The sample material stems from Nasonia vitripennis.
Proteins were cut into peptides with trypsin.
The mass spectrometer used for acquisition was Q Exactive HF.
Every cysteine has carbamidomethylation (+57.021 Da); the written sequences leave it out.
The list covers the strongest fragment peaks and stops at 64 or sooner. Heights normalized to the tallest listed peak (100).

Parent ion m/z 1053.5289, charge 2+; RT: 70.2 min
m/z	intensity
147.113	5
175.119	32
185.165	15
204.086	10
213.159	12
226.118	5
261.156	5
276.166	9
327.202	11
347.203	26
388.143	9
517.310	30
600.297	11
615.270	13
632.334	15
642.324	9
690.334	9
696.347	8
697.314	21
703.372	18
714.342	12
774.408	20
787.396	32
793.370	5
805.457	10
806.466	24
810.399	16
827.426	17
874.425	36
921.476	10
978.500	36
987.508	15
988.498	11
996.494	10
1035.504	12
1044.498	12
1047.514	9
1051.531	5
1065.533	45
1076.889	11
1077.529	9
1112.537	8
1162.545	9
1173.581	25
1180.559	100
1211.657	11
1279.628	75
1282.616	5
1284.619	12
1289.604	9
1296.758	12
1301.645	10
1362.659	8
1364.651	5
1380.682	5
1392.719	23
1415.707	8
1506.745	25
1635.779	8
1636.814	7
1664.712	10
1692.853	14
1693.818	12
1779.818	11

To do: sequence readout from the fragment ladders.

The precursor at m/z 1053.5289 with charge 2+ has a neutral mass of 2105.043 Da.

For the y series, read from the C-terminus and start from water plus a proton (19.018):
y1 175.119: +156.101 = R
y2 276.166: +101.047 = T
y3 347.203: +71.037 = A
y5 517.310: +170.107 = tentatively A + V, or G + L/I, order unknown
y6 632.334: +115.024 = D
y7 703.372: +71.038 = A
y8 774.408: +71.036 = A
y9 921.476: +147.068 = F
y10 978.500: +57.024 = G
y11 1065.533: +87.033 = S
y12 1180.559: +115.026 = D
y13 1279.628: +99.069 = V
y14 1392.719: +113.091 = L/I
y15 1506.745: +114.026 = N
y16 1635.779: +129.034 = E
From: last y ion; to: whole peptide (MH+); difference: 470.27 = a gap, left open

Beginning at a proton (1.007), read the b ions from the N-terminus:
b2 213.159: +212.152 = tentatively L/I + V, order unknown
b3 327.202: +114.043 = N
b 600.297: +273.095 = tentatively C(+57.02) + L/I, or S + W, order unknown
b 714.342: +114.045 = N
b 827.426: +113.084 = L/I

Between the cleavages of b 327.202 and y 1635.779, by the precursor mass: 144.08 = a gap, left open

What the steps support is (212.152 Da)N(144.08 Da)ENLVDSGFAAD(170.107 Da)ATR; they leave the rest open. I and L are not distinguished.

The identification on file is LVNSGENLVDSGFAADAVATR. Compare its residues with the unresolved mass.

- LV: calculated 212.152, observed 212.152
- SG: calculated 144.053, observed 144.08
- AV: calculated 170.106, observed 170.107
Peptide mass: 2105.039 Da (calculated).

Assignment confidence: 0.99
What each peak is: 175.119 -> y1; 185.165 -> a2; 213.159 -> b2; 276.166 -> y2; 327.202 -> b3; 347.203 -> y3; 388.143 -> int. NSGE; 517.310 -> y5; 600.297 -> b6; 632.334 -> y6; 697.314 -> b7-NH3; 703.372 -> y7; 714.342 -> b7; 774.408 -> y8; 810.399 -> b8-NH3; 827.426 -> b8; 921.476 -> y9; 978.500 -> y10; 1047.514 -> y11-H2O; 1065.533 -> y11; 1162.545 -> y12-H2O; 1180.559 -> y12; 1279.628 -> y13; 1392.719 -> y14; 1506.745 -> y15; 1635.779 -> y16